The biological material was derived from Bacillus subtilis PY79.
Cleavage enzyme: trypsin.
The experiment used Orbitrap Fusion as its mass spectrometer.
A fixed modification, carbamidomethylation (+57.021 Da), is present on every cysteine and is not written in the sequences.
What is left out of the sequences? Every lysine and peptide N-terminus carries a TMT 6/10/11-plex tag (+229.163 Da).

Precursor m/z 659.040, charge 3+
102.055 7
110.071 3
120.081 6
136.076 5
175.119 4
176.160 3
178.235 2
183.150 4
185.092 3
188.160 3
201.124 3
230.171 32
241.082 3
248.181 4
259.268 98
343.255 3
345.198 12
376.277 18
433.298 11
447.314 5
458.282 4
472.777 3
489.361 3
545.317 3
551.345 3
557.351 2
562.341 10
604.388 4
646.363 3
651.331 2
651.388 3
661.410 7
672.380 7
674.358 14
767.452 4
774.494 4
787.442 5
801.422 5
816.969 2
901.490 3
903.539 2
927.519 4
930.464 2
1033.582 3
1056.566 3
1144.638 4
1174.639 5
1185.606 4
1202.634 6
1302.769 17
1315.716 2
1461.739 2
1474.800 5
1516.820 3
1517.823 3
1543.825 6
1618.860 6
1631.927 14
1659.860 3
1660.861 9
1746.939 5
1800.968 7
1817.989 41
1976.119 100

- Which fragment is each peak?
  m/z 376.28: y1
m/z 433.30: y2
m/z 562.34: y3
m/z 661.41: y4
m/z 774.49: y5
m/z 903.54: y6
m/z 651.39: y9++
m/z 345.20: b1
m/z 458.28: b2
m/z 545.32: b3
m/z 674.36: b4
m/z 787.44: b5
m/z 646.36: a4
m/z 102.06: E immonium
m/z 230.17: whole tag

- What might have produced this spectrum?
    DISEIREELVEGK (firm, 99%)

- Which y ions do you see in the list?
  y1, y2, y3, y4, y5, y6 and y9.

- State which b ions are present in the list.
  b1, b2, b3, b4 and b5.

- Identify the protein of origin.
  Rqc2 homolog RqcH (rqcH, O34693), residues 418 to 430.

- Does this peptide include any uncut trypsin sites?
  The peptide has 1, after R6.